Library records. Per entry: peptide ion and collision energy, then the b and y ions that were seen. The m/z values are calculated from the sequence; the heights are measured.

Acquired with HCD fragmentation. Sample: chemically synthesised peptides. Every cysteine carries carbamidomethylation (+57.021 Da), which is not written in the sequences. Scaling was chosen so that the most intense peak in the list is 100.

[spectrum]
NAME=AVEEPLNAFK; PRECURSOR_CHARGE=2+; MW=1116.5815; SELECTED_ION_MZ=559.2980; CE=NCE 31
Mass RA Annotation
147.113 6 y1
171.113 62 b2
294.181 8 y2
300.155 15 b3
345.203 39 y6^2+
365.218 9 y3
429.198 2 b4
479.261 16 y4
592.345 5 y5
689.398 100 y6
818.441 28 y7
947.483 79 y8
1046.552 1 y9

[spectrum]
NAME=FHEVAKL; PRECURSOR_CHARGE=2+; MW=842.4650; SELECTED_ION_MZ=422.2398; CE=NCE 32
Mass RA Annotation
132.102 26 y1
260.197 25 y2
285.135 100 b2
331.234 15 y3
348.706 44 y6^2+
356.692 2 b6^2+
414.177 64 b3
430.302 7 y4
513.246 27 b4
559.345 20 y5
584.283 22 b5
696.404 4 y6
712.378 2 b6

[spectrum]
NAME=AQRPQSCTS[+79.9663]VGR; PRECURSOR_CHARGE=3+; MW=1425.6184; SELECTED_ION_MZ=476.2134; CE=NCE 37
Mass RA Annotation
175.119 75 y1
200.103 57 b2
232.140 100 y2
291.161 21 b5^2+
331.209 77 y3
334.677 25 b6^2+
356.204 79 b3
498.207 17 y4
581.315 72 b5
668.347 42 b6
929.426 16 b8

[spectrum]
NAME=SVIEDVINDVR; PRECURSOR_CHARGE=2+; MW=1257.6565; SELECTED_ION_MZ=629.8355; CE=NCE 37
Mass RA Annotation
175.119 19 y1
187.108 54 b2
274.187 100 y2
300.192 9 b3
389.214 5 y3
429.234 5 b4
503.257 15 y4
544.261 2 b5
616.341 31 y5
715.410 33 y6
830.437 50 y7
959.479 49 y8
1072.563 25 y9

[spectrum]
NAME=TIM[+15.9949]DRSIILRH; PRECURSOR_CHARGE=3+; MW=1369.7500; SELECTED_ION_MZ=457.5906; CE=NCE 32
Mass RA Annotation
156.077 15 y1
215.139 7 b2
269.677 2 y4^2+
312.178 2 y2
425.262 12 y3
447.785 9 y7^2+
505.299 13 y8^2+
538.346 15 y4
578.816 100 y9^2+
608.348 2 b10^2+
635.358 17 y10^2+
651.430 2 y5
720.334 3 b6
738.462 3 y6
833.419 3 b7

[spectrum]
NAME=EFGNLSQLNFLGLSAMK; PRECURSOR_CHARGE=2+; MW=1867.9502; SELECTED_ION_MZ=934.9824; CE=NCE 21
Mass RA Annotation
147.113 12 y1
278.153 17 y2
436.222 52 y4
448.183 17 b4
561.267 35 b5
606.328 72 y6
719.412 20 y7
768.416 14 y14^2+
776.357 17 b7
796.927 23 y15^2+
866.480 38 y8
889.441 23 b8
980.523 66 y9
1093.607 56 y10
1221.666 39 y11
1263.637 17 b11
1308.698 100 y12
1421.782 21 y13

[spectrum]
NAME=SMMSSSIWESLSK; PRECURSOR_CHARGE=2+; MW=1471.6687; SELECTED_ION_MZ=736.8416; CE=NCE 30
Mass RA Annotation
147.113 6 y1
219.080 100 b2
234.145 20 y2
347.229 9 y3
350.120 12 b3
434.261 38 y4
437.152 7 b4
563.304 26 y5
627.805 2 y11^2+
749.383 68 y6
862.467 21 y7
949.499 38 y8
1036.531 50 y9
1123.563 100 y10
1254.604 64 y11

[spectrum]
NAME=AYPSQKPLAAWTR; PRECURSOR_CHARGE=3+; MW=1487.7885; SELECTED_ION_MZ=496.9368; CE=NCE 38
Mass RA Annotation
175.119 9 y1
235.108 5 b2
267.145 1 y4^2+
276.167 5 y2
407.732 3 y7^2+
462.246 10 y3
471.780 4 y8^2+
533.283 16 y4
579.325 4 y10^2+
604.320 23 y5
627.851 3 y11^2+
717.404 8 y6
814.457 100 y7
942.552 12 y8
1070.611 2 y9
1157.643 3 y10

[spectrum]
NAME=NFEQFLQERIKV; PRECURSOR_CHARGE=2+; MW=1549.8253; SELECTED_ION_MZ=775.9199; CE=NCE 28
Mass RA Annotation
246.181 26 y2
262.119 79 b2
391.161 67 b3
515.366 31 y4
519.220 17 b4
580.843 19 y9^2+
596.791 19 b9^2+
644.409 30 y5
645.364 50 y10^2+
666.288 25 b5
717.380 14 b11^2+
718.898 31 y11^2+
772.468 73 y6
885.552 71 y7
1032.620 100 y8
1160.679 92 y9
1192.575 14 b9
1289.721 61 y10
1305.659 32 b10

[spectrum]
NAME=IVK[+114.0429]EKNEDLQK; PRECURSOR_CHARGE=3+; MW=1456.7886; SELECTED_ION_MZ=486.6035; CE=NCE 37
Mass RA Annotation
147.113 93 y1
213.160 34 b2
275.171 50 y2
388.255 50 y3
437.735 11 y7^2+
503.282 39 y4
535.777 10 b8^2+
623.325 100 y9^2+
632.325 29 y5
672.859 58 y10^2+
746.368 64 y6
874.463 51 y7
1003.505 79 y8
1070.548 26 b8